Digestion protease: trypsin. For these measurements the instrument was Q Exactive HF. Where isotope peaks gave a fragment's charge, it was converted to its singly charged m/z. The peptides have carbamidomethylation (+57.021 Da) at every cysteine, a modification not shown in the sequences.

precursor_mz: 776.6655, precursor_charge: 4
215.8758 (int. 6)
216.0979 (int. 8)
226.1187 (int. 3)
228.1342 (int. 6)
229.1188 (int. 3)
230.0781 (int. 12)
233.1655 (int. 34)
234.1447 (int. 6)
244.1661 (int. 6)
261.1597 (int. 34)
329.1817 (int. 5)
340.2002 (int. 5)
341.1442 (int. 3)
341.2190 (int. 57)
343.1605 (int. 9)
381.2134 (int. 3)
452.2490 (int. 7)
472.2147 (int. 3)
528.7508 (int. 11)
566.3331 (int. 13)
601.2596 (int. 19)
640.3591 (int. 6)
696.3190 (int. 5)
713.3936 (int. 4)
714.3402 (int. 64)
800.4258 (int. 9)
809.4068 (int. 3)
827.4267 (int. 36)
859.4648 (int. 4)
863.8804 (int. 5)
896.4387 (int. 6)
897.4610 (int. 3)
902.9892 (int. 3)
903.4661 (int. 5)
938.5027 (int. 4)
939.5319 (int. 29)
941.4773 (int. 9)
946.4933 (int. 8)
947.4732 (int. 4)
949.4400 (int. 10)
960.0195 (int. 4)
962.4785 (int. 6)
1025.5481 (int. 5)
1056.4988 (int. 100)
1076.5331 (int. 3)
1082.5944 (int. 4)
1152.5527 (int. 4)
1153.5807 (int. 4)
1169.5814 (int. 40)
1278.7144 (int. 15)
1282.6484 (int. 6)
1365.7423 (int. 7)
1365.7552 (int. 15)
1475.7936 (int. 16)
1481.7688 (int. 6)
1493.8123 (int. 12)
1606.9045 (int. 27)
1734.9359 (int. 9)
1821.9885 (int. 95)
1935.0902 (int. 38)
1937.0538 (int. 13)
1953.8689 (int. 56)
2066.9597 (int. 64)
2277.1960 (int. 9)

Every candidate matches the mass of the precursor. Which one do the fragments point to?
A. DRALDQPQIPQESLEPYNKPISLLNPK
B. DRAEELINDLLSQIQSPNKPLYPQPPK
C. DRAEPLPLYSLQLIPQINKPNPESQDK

Best fit: B

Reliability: high, 99%
Annotation: b9 at 1056.4988; y16 at 1821.9885; b6 at 714.3402; y3 at 341.2190; b10 at 1169.5814; y17 at 1935.0902; b7 at 827.4267; y8 at 939.5319; y14 at 1606.9045; b5 at 601.2596; y13-H2O at 1475.7936; y12 at 1365.7552; y11 at 1278.7144; y5 at 566.3331; ND internal at 230.0781; y13 at 1493.8123; b9++ at 528.7508; IND internal at 343.1605; b8 at 941.4773; y20 at 2277.1960; y15 at 1734.9359; SQ internal at 216.0979; y4-NH3 at 452.2490; y2 at 244.1661; IN internal at 228.1342; b11 at 1282.6484; LSQ internal at 329.1817; PNK internal at 340.2002; b10-NH3 at 1152.5527; y15-NH3++ at 859.4648; y16-NH3++ at 902.9892; DL internal at 229.1188; PQ internal at 226.1187; b7-H2O at 809.4068; b4 at 472.2147